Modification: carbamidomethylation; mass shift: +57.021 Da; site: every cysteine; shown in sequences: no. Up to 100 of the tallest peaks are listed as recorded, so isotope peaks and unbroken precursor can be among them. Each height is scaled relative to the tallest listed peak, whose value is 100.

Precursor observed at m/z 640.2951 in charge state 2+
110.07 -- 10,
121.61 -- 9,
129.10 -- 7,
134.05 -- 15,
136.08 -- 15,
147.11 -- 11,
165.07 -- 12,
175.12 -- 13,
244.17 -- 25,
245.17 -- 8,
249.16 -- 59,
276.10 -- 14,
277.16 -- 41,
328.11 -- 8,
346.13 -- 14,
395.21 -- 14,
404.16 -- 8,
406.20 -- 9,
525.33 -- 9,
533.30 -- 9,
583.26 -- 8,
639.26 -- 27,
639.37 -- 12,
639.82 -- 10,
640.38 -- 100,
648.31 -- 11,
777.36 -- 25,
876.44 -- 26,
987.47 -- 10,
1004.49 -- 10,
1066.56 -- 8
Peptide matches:
1. M(+15.99)QQVEN(+0.98)GLSEK (98%)
Calculated monoisotopic mass: 1278.5762 Da; Error: -0.4 ppm; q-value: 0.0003; From protein: Plasma serine protease inhibitor (SERPINA5, P05154); Location: 275-285; Precursor neutral mass: 1278.576 Da; Stretches of unproven order: M1-Q2, G7-E10
Marked peaks: 129.10 = y1-H2O | 147.11 = y1 | 276.10 = b2 | 404.16 = b3 | 533.30 = y5 | 648.31 = y6 | 777.36 = y7 | 876.44 = y8 | 987.47 = y9-NH3 | 1004.49 = y9

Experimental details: The sample under study is from Homo sapiens. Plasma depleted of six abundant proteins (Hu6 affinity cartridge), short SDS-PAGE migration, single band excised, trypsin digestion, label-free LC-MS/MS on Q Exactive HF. The enzyme used for digestion was trypsin. Run on Q Exactive HF.